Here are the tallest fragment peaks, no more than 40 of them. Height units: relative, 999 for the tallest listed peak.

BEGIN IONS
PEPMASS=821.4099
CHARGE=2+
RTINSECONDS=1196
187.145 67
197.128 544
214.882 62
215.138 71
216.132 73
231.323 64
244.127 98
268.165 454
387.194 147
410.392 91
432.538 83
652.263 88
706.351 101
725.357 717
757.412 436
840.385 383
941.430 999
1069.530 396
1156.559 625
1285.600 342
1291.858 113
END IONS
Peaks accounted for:
725.357 → y7
840.385 → y8
941.430 → y9
1069.530 → y10
1156.559 → y11
1285.600 → y12
215.138 → b2
387.194 → y4-NH3
197.128 → b2-H2O
268.165 → b3-H2O
187.145 → a2
216.132 → SK internal
244.127 → TAA internal
Sequence: LTAAESKTDSYAASAR - 90%
Calculated mass: 1640.8006 Da
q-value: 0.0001
Source protein: Cilia- and flagella-associated protein 43 (LMXM_30_3150, E9B2B6)
Residues: 1108-1123
Protein's organism: Leishmania mexicana
Residues the ladder does not order: L1-T2, S10-R16

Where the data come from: In terms of species, the sample is from Leishmania mexicana MHOM/GT/2001/U1103. Peptides were produced with trypsin as the protease. MS2 spectra: HCD, acquired on Q Exactive.